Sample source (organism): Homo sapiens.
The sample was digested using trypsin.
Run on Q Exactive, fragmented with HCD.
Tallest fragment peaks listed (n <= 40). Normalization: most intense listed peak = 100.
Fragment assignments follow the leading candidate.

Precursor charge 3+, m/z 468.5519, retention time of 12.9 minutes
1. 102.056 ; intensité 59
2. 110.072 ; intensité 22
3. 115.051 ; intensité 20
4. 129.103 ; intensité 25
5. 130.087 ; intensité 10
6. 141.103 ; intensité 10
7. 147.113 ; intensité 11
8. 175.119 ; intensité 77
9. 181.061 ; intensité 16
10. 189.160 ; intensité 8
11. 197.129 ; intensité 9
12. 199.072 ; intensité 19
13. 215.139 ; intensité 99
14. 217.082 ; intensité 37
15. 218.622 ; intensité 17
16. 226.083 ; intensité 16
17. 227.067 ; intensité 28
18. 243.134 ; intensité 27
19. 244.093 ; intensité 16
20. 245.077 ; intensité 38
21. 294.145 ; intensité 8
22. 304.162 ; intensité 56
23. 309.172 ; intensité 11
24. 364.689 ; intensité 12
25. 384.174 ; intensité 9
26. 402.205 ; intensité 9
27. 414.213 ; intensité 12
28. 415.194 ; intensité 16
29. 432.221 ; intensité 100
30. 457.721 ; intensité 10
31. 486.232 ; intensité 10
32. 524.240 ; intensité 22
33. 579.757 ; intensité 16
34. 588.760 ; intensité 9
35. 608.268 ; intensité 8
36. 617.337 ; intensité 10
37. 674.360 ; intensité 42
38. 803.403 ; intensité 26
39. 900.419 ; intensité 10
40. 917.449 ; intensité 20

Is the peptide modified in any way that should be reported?
Yes. On the peptide: a diglycine remnant of ubiquitin on K7.

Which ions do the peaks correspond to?
175.12: y1 | 304.16: y2 | 432.22: y3 | 674.36: y4 | 803.40: y5 | 402.21: y5 2+ | 917.45: y6 | 243.13: b2 | 414.21: y3-H2O | 415.19: y3-NH3 | 900.42: y6-NH3 | 215.14: a2 | 217.08: int. ED-CO | 226.08: int. EN-H2O | 227.07: int. ED-H2O | 244.09: int. EN | 245.08: int. ED | 486.23: int. NEK[GG] | 102.06: imm. E

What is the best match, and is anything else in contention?
LEDENEK[GG]QER
How sure: 99%
Not ruled out: -

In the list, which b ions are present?
b2.

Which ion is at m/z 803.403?
Peak m/z 803.403 -> y5: the last 5 residues (EKQER), charge 1+.

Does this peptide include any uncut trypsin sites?
Missed cleavages: none.